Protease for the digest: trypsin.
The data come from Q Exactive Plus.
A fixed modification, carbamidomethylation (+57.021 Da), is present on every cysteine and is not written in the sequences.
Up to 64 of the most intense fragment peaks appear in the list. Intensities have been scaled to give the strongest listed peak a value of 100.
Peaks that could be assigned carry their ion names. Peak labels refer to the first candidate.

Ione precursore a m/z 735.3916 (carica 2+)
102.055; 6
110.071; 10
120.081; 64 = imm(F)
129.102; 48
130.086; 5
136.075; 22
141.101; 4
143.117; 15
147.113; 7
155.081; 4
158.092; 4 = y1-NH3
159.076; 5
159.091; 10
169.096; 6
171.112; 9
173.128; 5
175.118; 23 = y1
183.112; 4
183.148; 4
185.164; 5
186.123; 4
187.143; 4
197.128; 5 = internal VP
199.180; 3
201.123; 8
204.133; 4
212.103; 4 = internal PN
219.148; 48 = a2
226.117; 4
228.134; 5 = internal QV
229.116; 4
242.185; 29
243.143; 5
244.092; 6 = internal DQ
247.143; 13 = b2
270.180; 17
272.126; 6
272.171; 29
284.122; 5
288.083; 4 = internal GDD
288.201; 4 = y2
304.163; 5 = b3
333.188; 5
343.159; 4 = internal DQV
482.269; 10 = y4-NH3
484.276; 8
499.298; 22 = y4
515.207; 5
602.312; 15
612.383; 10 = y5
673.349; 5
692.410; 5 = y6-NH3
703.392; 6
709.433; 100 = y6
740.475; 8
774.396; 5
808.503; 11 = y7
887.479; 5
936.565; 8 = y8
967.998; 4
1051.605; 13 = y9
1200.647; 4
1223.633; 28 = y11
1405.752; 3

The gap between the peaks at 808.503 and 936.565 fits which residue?
Taking the difference yields 128.062, in agreement with glutamine (Q), residue mass 128.059.

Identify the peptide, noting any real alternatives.
FVGDDQVPLPNLR
Conf.: 99%
Alternatives: -

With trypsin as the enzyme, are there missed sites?
None were missed.

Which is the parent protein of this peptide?
Threonine synthase N-terminal domain-containing protein (PTTT1_LOCUS20348, A0A8J9SKX7), residues 65 to 77.

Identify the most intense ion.
The ion at m/z 709.433 is y6, corresponding to the last 6 residues (PLPNLR), charge 1+.

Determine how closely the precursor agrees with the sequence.
Error +0.8 ppm vs. calculated m/z 735.3910.